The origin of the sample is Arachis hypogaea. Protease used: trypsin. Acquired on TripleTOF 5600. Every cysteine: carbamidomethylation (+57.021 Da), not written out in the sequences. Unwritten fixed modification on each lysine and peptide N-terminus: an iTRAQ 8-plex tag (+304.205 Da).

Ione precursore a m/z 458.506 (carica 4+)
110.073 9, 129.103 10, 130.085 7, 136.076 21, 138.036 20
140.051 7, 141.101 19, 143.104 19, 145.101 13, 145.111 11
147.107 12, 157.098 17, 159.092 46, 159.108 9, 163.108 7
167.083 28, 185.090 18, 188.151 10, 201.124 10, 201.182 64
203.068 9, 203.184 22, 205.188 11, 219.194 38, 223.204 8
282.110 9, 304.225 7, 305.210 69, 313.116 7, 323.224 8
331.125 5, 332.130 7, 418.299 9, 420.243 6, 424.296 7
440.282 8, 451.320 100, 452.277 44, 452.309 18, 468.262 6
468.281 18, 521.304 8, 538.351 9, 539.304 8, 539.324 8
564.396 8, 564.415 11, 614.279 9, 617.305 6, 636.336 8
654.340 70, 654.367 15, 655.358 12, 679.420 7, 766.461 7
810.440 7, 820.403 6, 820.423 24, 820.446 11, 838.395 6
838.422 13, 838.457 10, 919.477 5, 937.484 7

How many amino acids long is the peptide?
It contains 11 residues.

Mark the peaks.
cleaved tag 305.210
QSD internal 331.125
y1 451.320
b1 452.277
b2-H2O 521.304
b2 539.304
y2 564.396
b3-H2O 636.336
b3 654.340
y3 679.420
y4 766.461
b5-H2O 820.423
b5 838.422
b6-H2O 919.477
b6 937.484

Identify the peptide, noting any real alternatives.
FSDPSVQSDIK 99%

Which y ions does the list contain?
y1, y2, y3 and y4.